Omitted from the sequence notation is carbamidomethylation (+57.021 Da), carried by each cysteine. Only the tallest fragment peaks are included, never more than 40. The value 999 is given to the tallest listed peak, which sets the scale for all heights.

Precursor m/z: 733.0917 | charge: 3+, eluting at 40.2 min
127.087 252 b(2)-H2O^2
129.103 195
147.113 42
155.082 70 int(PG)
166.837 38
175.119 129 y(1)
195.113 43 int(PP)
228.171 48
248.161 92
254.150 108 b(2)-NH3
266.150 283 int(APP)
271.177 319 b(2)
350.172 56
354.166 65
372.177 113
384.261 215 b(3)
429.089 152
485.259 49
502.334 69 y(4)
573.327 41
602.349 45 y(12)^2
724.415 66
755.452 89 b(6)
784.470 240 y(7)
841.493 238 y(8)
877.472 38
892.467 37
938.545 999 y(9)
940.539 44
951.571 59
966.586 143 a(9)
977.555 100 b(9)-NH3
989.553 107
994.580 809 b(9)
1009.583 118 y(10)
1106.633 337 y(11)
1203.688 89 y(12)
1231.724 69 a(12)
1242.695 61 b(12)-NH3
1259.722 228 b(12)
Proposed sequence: [Carbamyl]-VKLQSRPAAPPAPGPGQLTLR [0.98]
Mods: carbamylation on the N-terminus
Formula: C97H165N31O27
Calculated mass: 2196.2491 Da
Mass error: +1.9 ppm
Explained intensity: 80%
Bonds covered: 11 of 20
Observed mass: 2196.253 Da
Order not fixed by the main ion series: V1-K2, Q4-R6, P7-A9, P15-Q17, L18-L20

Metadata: Taxon: Homo sapiens. Sample details: clinical group: histologically normal; time: adult; material: monocytes; extract: SDS-PAGE gel protein fractionation; method: gel fractionation, LTQ Orbitrap Velos; fraction: 22. The proteins were cleaved with trypsin. The fragments were produced by HCD.